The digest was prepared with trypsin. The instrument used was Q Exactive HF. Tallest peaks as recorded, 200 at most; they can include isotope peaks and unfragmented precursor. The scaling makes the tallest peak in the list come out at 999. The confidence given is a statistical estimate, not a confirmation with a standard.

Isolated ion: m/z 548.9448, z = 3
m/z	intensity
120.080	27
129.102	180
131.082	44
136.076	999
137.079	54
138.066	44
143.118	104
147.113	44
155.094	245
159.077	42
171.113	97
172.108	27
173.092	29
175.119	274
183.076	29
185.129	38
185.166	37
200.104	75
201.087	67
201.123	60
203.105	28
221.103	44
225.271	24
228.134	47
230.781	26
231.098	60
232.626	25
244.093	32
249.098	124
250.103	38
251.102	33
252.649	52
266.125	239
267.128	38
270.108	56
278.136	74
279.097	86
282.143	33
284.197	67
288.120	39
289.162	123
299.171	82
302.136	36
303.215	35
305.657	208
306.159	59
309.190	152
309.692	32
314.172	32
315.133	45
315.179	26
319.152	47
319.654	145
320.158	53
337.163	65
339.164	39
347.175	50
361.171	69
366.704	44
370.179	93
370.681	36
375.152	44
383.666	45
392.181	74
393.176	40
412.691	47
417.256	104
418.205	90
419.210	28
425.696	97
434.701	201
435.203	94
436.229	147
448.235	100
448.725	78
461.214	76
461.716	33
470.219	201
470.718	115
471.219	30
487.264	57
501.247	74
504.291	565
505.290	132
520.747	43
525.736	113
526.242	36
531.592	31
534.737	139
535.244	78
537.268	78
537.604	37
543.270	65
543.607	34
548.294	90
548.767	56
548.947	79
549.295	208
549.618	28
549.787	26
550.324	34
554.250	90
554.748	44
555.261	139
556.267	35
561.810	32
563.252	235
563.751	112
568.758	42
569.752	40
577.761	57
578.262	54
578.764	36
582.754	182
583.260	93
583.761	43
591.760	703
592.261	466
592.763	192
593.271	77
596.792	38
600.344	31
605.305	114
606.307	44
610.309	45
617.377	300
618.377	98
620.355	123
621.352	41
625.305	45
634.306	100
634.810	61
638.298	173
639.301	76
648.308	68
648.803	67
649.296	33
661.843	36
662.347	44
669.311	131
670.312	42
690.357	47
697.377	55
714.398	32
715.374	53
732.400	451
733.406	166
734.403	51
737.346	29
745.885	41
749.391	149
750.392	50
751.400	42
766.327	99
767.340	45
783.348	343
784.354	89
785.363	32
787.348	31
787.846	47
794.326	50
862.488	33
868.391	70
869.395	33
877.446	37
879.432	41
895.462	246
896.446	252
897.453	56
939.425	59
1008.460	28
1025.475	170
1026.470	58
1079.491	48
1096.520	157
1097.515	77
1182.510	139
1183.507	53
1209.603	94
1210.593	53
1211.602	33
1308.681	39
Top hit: HQAVLAEINNHENR
P(correct): 0.99
PTMs: none; Formula: C68H109N25O23; Calculated mass: 1643.8128 Da; Precursor error: -0.1 ppm; Share of listed intensity explained: 27%; Bond coverage: 12 of 13; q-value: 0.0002; Measured neutral mass: 1643.813 Da; Order taken from the database: H1-Q2
Ion assignments: y6 = 783.35, y1 = 175.12, y7 = 896.45, b2 = 266.13, y8 = 1025.48, y9 = 1096.52, b7 = 749.39, b4 = 436.23, y4 = 555.26, y5 = 669.31, b2-NH3 = 249.10, y2 = 289.16, b6 = 620.36, y10^2 = 605.31, y6-NH3 = 766.33, y10 = 1209.60, y3 = 418.21, y6 iso1 = 784.35, internal-QAV = 299.17, parent^3 = 548.95, y7^2 = 448.73, b10-NH3^2 = 537.27, y9 iso1 = 1097.52, y4^2 = 278.14, y6^2 = 392.18, internal-AVL = 284.20, b3 = 337.16, parent-NH3^3 = 543.27, y8 iso1 = 1026.47, y7 iso1 = 897.45, b7 iso1 = 750.39, y9-NH3 = 1079.49, b3-H2O = 319.15, y12^2 = 690.36, y6-NH3^2 = 383.67, y5 iso1 = 670.31, b7 iso2 = 751.40, y13-NH3^2 = 745.89, y11 = 1308.68, y10-NH3^2 = 596.79, b2-NH3 iso1 = 250.10, b2 iso1 = 267.13, y4 iso1 = 556.27, parent-NH3^3 iso1 = 543.61, b8 = 862.49, internal-LAE = 314.17, y6 iso2 = 785.36, internal-EINN = 471.22, y8-NH3 = 1008.46, y3 iso1 = 419.21